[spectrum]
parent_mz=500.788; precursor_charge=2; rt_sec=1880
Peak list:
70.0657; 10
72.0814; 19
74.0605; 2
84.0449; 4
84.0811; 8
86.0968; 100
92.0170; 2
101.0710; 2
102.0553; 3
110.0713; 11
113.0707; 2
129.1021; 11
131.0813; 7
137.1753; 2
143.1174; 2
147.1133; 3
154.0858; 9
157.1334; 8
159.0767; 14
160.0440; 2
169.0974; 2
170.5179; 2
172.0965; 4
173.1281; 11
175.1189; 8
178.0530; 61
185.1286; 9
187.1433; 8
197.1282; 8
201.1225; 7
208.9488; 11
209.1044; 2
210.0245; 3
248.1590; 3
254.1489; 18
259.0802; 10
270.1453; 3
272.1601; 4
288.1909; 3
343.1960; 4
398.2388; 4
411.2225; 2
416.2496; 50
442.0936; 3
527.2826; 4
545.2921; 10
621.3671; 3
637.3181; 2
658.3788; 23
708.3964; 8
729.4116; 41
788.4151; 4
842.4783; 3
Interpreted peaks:
147.1133 y1
248.1590 y2
416.2496 y4
545.2921 y5
658.3788 y6
729.4116 y7
159.0767 b2
272.1601 b3
343.1960 b4
129.1021 y1-18
398.2388 y4-18
527.2826 y5-18
254.1489 b3-18
131.0813 a2
157.1334 int(IA-28)
169.0974 int(PA)
173.1281 int(SI-28)
185.1286 int(IA)
201.1225 int(SI)
270.1453 int(PAT)
411.2225 int(ALEP)
70.0657 imm(P)
74.0605 imm(T)
84.0449 imm(E-18)
84.0811 imm(K-17)
86.0968 imm(L/I)
102.0553 imm(E)
Leading candidate: ASIALEPATK (confidence 99%)
Chemical formula: C44H77N11O15
Bonds covered: 7 of 9
Protein match: Glycosyl transferase (RAM_01175, A0A9R0U5N7)
Location: 63-72
Precursor neutral mass: 999.561 Da
Order not shown by the fragments: A1-S2, P7-A8

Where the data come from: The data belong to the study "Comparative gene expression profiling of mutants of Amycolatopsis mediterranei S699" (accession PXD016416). The biological material was derived from Amycolatopsis mediterranei S699. Experimental condition: material: cells. The proteins underwent trypsin digestion. What were the spectra measured on? Q Exactive.